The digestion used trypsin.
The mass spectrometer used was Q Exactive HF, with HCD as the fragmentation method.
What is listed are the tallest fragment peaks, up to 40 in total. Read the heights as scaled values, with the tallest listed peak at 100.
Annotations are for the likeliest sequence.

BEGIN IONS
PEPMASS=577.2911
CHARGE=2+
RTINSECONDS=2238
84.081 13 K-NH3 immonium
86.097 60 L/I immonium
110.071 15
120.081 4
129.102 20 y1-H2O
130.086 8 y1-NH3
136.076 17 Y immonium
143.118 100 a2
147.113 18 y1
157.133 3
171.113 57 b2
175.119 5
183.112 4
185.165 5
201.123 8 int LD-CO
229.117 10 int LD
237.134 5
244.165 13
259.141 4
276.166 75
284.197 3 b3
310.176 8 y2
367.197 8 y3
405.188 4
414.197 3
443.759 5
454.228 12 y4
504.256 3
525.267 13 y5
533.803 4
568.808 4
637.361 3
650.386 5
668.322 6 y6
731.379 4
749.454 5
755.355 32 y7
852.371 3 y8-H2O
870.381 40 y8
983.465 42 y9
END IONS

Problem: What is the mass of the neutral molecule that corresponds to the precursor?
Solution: The expression (m/z − 1.00728) × 2 evaluates to 1152.568 Da.

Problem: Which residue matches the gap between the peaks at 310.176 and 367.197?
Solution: With a residue mass of 57.021, glycine (G) matches the gap of 57.021.

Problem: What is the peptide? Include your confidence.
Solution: AVLDSE[Methyl]ASGYK - 0.90

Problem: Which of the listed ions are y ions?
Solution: y1, y2, y3, y4, y5, y6, y7, y8 and y9.